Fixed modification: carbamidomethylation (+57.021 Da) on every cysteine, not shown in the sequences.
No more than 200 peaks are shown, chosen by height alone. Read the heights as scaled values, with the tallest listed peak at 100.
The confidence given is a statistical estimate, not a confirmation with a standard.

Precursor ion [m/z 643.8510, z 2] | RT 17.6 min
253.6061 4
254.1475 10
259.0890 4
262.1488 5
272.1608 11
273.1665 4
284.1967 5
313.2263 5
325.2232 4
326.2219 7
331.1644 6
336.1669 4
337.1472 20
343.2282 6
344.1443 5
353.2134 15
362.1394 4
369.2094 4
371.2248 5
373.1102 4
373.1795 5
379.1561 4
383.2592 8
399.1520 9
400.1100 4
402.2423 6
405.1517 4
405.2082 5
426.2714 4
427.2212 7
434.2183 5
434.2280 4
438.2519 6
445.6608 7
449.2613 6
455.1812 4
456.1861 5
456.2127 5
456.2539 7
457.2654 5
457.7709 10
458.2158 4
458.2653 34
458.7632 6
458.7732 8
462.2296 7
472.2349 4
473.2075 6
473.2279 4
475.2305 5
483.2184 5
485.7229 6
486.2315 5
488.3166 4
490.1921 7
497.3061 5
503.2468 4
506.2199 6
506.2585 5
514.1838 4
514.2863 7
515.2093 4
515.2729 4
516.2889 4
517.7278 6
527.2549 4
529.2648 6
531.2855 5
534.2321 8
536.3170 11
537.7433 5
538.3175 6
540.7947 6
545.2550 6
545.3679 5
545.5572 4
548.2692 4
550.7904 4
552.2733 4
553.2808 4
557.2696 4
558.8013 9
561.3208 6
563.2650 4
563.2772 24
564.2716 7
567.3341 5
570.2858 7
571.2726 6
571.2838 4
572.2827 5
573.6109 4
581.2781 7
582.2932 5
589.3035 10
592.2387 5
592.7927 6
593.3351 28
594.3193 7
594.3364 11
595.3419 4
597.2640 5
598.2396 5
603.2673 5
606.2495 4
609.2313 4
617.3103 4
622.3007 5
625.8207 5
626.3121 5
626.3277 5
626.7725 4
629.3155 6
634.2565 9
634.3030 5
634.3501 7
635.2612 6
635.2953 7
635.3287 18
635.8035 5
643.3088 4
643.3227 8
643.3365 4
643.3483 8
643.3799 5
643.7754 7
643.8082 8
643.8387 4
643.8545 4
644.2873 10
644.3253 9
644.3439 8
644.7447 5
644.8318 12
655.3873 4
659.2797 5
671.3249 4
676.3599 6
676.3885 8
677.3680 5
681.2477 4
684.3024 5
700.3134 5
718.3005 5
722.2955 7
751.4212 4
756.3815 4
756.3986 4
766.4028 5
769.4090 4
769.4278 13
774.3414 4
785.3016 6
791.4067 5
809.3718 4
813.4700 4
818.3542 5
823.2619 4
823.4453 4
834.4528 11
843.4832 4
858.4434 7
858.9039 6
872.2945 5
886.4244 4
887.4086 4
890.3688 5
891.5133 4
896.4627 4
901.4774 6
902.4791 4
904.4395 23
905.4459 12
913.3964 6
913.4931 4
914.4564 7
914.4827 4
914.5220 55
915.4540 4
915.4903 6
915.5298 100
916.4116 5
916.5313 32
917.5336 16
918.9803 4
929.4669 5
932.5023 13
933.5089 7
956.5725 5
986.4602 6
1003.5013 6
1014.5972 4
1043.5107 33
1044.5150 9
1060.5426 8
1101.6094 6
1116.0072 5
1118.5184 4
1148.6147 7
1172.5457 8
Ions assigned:
ion	m/z
y4	462.2296
y5	563.2772
y6	676.3599
y8	904.4395
y9	1003.5013
y10^2	558.8013
b3	284.1967
b4	383.2592
b5	497.3061
y8-18	886.4244
y8-17	887.4086
b6-18	593.3351
b6-17	594.3193
parent^2	643.8545
b6-18 13C	594.3364
b6-18 13C2	595.3419
y6 13C	677.3680
y8 13C	905.4459
First choice: AVLVNNITTGER [90%]
PTMs: none
Chemical formula: C54H95N17O19
Error: -9.0 ppm
Explained intensity: 12%
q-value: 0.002
Taxon: Homo sapiens
Stretches of unproven order: A1-V2, T9-R12

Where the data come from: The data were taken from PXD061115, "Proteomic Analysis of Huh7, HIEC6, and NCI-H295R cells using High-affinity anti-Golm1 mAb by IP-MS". Sample from Homo sapiens. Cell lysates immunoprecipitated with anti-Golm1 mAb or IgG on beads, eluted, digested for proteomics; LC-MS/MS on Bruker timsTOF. Recorded for this sample: strain: HIEC-6; treatment: anti-Golm1 (GP73) antibody pull-down; extract: immunoprecipitation. Proteins were subjected to digestion with trypsin. Instrument used: Bruker Daltonics timsTOF series.